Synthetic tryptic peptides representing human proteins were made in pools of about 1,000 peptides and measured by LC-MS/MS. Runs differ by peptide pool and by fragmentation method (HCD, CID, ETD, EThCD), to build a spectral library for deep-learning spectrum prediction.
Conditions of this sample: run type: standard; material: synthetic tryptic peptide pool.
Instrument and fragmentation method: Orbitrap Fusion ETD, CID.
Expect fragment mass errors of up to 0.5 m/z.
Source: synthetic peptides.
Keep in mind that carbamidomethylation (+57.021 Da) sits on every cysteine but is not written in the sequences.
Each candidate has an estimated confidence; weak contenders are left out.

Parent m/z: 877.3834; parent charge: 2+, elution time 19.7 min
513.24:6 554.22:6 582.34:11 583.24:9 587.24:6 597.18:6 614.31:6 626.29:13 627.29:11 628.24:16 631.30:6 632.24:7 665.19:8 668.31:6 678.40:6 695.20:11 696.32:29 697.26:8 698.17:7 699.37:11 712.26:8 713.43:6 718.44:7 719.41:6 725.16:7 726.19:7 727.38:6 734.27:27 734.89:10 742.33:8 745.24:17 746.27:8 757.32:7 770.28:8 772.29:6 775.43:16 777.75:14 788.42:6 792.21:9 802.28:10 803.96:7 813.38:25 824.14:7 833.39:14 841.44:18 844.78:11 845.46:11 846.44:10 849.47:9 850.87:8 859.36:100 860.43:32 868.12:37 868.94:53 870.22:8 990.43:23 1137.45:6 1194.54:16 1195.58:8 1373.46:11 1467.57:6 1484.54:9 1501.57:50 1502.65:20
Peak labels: {"631.30": "y5", "718.44": "y6 +S", "775.43": "y7 +G", "990.43": "y9 +SQ", "1137.45": "y10 +F", "1194.54": "y11 +G", "1467.57": "y14 +SGE", "734.27": "y14^2", "1373.46": "b14", "1501.57": "b15 +Q", "614.31": "y5-17", "757.32": "y7-18", "1484.54": "b15-17", "868.12": "precursor-18^2", "1195.58": "y11+i", "1502.65": "b15+i"}
Proposed peptide: NGDSGEGFSQGSHLQPH, probability 99%
Calculated monoisotopic mass: 1752.7452 Da | Neutral mass: 1752.752 Da | Specificity: one end was not made by the enzyme